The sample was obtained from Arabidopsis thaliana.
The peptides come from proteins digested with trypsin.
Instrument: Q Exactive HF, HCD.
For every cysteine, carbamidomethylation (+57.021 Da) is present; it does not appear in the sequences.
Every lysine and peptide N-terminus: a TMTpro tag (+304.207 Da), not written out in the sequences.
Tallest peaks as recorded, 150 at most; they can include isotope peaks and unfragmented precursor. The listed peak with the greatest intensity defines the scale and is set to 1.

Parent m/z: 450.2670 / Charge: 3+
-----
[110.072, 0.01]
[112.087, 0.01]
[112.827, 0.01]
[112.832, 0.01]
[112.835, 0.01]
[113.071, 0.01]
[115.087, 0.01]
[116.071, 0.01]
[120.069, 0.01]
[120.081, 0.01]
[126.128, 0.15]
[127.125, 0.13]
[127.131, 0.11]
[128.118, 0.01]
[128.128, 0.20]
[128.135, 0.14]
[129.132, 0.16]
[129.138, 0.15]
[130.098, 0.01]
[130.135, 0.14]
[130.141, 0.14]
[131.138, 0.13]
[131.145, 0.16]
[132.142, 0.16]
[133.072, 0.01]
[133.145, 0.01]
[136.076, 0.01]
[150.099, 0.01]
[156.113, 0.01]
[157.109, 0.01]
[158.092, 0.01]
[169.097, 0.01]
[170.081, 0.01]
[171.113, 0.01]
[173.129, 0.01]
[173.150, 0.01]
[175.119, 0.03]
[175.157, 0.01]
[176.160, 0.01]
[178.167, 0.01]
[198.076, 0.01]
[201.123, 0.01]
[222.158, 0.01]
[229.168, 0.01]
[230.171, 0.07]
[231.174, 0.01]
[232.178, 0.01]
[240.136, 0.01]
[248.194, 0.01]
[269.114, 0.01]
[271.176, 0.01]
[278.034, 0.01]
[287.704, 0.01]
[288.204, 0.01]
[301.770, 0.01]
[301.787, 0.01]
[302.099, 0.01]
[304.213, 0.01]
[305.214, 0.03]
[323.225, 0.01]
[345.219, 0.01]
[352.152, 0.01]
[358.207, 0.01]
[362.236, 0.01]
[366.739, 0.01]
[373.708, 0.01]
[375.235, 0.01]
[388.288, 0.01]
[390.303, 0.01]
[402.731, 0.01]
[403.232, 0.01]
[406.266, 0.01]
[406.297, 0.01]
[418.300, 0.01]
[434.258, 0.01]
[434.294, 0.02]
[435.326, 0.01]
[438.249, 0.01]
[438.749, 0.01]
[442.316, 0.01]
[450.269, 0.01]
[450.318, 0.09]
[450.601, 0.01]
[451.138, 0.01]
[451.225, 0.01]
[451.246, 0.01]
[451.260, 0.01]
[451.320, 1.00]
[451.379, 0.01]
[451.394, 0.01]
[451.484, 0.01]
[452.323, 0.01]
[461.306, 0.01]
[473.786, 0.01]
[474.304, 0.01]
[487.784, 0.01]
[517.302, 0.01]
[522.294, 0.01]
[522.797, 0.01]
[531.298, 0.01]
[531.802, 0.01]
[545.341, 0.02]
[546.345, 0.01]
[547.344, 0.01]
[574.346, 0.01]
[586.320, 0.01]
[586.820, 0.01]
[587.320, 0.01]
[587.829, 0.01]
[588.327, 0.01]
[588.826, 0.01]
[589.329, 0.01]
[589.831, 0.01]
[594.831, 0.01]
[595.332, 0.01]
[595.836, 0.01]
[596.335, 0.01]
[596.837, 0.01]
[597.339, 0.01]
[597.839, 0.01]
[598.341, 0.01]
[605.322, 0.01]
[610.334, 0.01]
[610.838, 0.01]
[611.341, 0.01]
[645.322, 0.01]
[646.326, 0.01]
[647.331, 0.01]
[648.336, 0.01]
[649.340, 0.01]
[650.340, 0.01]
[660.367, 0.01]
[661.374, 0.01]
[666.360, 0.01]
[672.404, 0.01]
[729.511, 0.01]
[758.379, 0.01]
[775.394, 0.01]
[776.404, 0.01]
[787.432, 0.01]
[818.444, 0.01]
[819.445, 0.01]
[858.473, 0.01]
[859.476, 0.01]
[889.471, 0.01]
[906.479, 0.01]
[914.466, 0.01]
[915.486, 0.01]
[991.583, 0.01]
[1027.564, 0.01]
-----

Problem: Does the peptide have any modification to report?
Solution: No, none to report.

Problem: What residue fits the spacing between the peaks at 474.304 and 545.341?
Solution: The interval measures 71.037 and matches alanine (A), residue mass 71.037.

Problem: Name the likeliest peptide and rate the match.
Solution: LRDDAVSLR
Chance of being right: 0.99
Other contenders: none

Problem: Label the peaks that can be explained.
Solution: 112.087 immonium R-NH3, 126.128 reporter, 127.125 reporter, 127.131 reporter, 128.128 reporter, 128.135 reporter, 129.132 reporter, 129.138 reporter, 130.135 reporter, 130.141 reporter, 131.138 reporter, 131.145 reporter, 132.142 reporter, 133.145 reporter, 157.109 y1-H2O, 158.092 y1-NH3, 175.119 y1, 271.176 y2-NH3, 287.704 b2^2, 288.204 y2, 302.099 int DDA, 305.214 intact tag, 345.219 b3^2, 358.207 y3-NH3, 375.235 y3, 390.303 a1, 402.731 b4^2, 403.232 b4^2+i, 418.300 b1, 438.249 b5^2, 438.749 b5^2+i, 450.269 prec^3, 450.601 prec^3+i, 474.304 y4, 487.784 b6^2, 522.294 b7-H2O^2, 522.797 b7-H2O^2+i, 531.298 b7^2, 531.802 b7^2+i, 545.341 y5, 546.345 y5+i, 547.344 y5+2i, 660.367 y6, 661.374 y6+i, 672.404 b3-NH3, 775.394 y7, 776.404 y7+i, 787.432 b4-NH3, 858.473 b5-NH3, 859.476 b5-NH3+i, 914.466 y8-NH3

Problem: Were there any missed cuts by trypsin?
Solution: Missed cleavages: 1; C-terminal to R2.